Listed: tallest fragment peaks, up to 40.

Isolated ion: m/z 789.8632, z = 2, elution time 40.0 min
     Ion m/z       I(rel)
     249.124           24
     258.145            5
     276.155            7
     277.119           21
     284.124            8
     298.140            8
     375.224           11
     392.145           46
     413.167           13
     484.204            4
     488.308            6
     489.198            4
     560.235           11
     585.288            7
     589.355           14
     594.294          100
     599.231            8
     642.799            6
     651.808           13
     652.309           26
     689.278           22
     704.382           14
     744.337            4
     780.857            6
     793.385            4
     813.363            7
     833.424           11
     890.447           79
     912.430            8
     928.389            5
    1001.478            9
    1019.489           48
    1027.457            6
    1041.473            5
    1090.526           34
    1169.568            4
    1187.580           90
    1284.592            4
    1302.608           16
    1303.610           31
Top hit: FEDPAEGEDTLVEK
Confidence: 0.99
Modified residues: none | Elemental formula: C68H103N15O28 | Precursor mass error: +1.4 ppm | Share of listed intensity explained: 87% | Backbone bonds with an ion: 11 of 13
Peak assignments:
* 276.155 = y2
* 375.224 = y3
* 488.308 = y4
* 589.355 = y5
* 704.382 = y6
* 833.424 = y7
* 890.447 = y8
* 1019.489 = y9
* 1090.526 = y10
* 1187.580 = y11
* 594.294 = y11^2
* 1302.608 = y12
* 651.808 = y12^2
* 277.119 = b2
* 392.145 = b3
* 489.198 = b4
* 560.235 = b5
* 689.278 = b6
* 258.145 = y2-H2O
* 1001.478 = y9-H2O
* 1169.568 = y11-H2O
* 585.288 = y11-H2O^2
* 1284.592 = y12-H2O
* 642.799 = y12-H2O^2
* 249.124 = a2
* 780.857 = p-H2O^2
* 284.124 = internal DPA
* 298.140 = internal PAE
* 413.167 = internal EDPA
* 484.204 = internal PAEGE
* 599.231 = internal PAEGED

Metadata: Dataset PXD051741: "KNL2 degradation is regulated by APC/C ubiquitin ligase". The sample derives from Arabidopsis thaliana. Sample conditions: extract: IgG bead affinity purification, in-gel tryptic digest. Digestion: trypsin. MS used: maXis.